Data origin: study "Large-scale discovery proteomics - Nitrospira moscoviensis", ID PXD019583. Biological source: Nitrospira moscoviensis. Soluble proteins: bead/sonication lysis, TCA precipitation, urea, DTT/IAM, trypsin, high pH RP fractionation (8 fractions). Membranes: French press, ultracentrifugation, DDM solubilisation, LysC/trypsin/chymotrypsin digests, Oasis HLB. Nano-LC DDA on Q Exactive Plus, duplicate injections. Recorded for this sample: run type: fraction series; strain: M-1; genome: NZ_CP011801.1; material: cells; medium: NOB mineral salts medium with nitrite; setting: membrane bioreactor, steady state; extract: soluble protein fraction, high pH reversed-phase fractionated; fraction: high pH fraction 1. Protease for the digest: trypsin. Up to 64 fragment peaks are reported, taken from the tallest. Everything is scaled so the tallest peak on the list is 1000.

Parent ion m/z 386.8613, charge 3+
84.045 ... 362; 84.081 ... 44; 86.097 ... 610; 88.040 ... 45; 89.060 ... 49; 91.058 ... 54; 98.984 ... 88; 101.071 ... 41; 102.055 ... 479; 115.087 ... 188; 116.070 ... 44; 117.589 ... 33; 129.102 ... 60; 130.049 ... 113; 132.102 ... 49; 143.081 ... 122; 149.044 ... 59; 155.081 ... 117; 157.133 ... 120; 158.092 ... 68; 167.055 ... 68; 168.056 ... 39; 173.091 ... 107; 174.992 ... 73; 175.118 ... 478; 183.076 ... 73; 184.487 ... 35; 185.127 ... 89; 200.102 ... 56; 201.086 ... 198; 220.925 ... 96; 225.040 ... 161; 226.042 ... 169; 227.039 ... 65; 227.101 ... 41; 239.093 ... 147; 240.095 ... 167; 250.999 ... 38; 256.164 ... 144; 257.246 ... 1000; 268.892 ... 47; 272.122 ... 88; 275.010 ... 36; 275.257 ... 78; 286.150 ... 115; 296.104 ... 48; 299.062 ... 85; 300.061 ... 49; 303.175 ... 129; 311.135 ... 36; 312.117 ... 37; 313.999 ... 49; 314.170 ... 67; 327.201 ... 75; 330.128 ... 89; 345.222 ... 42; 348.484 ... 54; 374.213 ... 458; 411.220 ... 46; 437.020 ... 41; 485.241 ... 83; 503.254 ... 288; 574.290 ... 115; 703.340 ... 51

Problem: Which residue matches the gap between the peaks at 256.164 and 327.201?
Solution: They sit 71.037 apart, and that matches alanine (A) (residue mass 71.037).

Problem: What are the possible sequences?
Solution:
1. AALAEEAEAQR [very strong]

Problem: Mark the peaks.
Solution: 86.097 [imm. L/I] | 102.055 [imm. E] | 175.118 [y1+] | 374.213 [y3+] | 84.045 [imm. E-H2O] | 503.254 [y4+] | 115.087 [a2+] | 256.164 [b3+] | 303.175 [y2+] | 143.081 [b2+] | 286.150 [y2-NH3+] | 574.290 [y5+] | 330.128 [int. AEE] | 272.122 [int. AEA] | 485.241 [y4-H2O+] | 327.201 [b4+] | 158.092 [y1-NH3+] | 314.170 [int. LAE] | 703.340 [y6+] | 101.071 [imm. Q] | 312.117 [int. AEE-H2O]

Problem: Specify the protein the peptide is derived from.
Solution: Transcription termination/antitermination protein NusA (nusA, A0A0K2GIS2), residues 356 to 366.

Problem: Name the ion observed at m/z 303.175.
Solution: You are looking at y2+ at m/z 303.175, which corresponds to the last 2 residues (QR), charge 1+.

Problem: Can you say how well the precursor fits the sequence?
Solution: The calculated m/z equals 386.8632; accordingly, the error equals -4.8 ppm.

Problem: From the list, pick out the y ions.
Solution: y1, y2, y3, y4, y5 and y6.